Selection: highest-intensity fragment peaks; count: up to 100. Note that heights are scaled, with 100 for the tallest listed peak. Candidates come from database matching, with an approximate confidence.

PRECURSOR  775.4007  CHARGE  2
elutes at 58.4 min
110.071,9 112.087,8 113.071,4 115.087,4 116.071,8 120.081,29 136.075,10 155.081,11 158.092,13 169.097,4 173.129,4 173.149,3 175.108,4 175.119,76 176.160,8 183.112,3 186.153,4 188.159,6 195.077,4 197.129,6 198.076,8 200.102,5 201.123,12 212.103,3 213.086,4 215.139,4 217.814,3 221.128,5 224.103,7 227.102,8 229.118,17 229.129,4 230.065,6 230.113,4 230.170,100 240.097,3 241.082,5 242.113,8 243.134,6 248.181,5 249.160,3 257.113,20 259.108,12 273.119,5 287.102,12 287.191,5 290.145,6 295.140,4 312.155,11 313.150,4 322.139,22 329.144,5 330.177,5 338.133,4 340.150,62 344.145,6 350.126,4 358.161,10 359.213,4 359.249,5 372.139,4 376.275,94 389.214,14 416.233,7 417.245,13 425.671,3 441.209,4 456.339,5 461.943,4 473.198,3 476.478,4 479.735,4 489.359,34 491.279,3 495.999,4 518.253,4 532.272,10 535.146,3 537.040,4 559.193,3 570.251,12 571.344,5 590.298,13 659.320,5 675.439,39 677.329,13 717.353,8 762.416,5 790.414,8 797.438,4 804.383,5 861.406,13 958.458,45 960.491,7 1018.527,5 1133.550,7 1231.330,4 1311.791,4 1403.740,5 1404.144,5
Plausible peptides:
- (tmt)-GSTDSILDDIER	likely, 70%
- (tmt)-GSTDSILDDLER	unlikely, 30%
Precursor neutral mass: 1548.787 Da
Annotated peaks, taking the likeliest candidate: 175.12 = y1, 417.25 = y3, 532.27 = y4, 960.49 = y8, 287.19 = b1, 590.30 = b4, 677.33 = b5, 790.41 = b6, 1018.53 = b8, 1133.55 = b9, 158.09 = y1-NH3, 659.32 = b5-H2O, 762.42 = a6, 112.09 = immonium R-NH3, 230.17 = intact tag

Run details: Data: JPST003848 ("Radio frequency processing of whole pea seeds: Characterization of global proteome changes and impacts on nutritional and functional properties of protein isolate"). Sample origin: Lathyrus oleraceus subsp. oleraceus. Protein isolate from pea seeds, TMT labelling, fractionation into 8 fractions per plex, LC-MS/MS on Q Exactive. Conditions of this sample: material: seed protein isolate. Enzyme: trypsin. Fragment spectra were generated by HCD and measured on Q Exactive.